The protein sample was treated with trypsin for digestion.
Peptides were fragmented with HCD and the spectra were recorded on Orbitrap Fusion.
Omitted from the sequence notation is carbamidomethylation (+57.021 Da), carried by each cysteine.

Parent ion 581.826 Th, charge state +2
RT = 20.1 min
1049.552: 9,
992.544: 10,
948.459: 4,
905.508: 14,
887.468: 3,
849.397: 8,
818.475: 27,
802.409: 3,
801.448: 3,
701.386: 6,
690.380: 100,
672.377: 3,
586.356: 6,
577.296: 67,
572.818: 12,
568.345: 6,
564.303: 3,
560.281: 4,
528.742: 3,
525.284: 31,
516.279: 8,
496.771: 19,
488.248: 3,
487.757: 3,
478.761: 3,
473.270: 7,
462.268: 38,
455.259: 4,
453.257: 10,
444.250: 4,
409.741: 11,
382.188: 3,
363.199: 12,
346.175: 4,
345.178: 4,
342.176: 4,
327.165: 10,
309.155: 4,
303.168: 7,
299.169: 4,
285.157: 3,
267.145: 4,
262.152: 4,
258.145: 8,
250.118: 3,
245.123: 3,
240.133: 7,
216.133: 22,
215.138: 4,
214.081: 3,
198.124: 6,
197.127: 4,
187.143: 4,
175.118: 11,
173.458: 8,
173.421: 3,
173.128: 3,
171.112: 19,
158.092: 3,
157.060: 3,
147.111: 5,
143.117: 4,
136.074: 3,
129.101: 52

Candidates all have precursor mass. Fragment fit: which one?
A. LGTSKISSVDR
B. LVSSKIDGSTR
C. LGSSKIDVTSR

(C)
Matched b and y ions stand at 6 for A, 6 for B and 20 for C.

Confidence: very high
Peak identities: 175.118 is y1 +R, 262.152 is y2 +S, 363.199 is y3 +T, 462.268 is y4 +V, 577.296 is y5 +D, 690.380 is y6 +I, 818.475 is y7 +K, 409.741 is y7++, 905.508 is y8 +S, 453.257 is y8++, 992.544 is y9 +S, 496.771 is y9++, 1049.552 is y10 +G, 525.284 is y10++, 171.112 is b2 +LG, 258.145 is b3 +S, 345.178 is b4 +S, 473.270 is b5 +K, 586.356 is b6 +I, 701.386 is b7 +D, 158.092 is y1-NH3, 245.123 is y2-NH3, 346.175 is y3-NH3, 801.448 is y7-NH3, 516.279 is y10-H2O++, 240.133 is b3-H2O, 327.165 is b4-H2O, 455.259 is b5-H2O, 568.345 is b6-H2O, 143.117 is a2, 572.818 is precursor-H2O++, 198.124 is internal SK-H2O, 216.133 is internal SK, 285.157 is internal SSK-H2O, 303.168 is internal SSK